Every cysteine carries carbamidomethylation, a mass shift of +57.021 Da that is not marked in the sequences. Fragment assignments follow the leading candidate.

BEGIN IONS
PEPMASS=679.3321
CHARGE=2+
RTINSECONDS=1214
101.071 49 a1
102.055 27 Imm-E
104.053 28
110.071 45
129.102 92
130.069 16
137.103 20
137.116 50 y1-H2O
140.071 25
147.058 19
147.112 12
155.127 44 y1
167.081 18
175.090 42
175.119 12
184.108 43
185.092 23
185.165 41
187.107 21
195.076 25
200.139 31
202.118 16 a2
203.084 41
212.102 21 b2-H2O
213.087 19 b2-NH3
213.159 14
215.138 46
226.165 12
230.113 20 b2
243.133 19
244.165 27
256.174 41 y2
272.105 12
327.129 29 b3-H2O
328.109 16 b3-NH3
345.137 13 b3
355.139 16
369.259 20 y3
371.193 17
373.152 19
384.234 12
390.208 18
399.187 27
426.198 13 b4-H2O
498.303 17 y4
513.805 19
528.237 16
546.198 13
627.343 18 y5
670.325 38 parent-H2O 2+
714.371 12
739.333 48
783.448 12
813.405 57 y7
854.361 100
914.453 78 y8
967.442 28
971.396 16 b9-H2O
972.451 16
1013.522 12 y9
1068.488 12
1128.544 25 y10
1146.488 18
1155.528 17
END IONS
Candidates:
#1 QTDVTGEEELTK(+8.01) (0.99)
Mods: a heavy SILAC label on K12
Calculated mass: 1356.6500 Da
Error: -0.3 ppm
Protein match: Mediator of DNA damage checkpoint protein 1 (MDC1, Q14676)
Species: Homo sapiens

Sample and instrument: Biological source: Homo sapiens. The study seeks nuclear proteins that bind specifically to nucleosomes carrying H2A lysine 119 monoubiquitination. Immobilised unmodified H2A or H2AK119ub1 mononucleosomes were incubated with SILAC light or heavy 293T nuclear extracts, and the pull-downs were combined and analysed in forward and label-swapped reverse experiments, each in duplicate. Recorded for this sample: strain: HEK293T; material: nuclear extract pull-down; extract: mononucleosome pull-down, in-gel digest; bait: H2AK119ub1 mononucleosome and unmodified H2A mononucleosome mixed. For digestion, trypsin was used. Peptides were fragmented with HCD and the spectra were recorded on Q Exactive.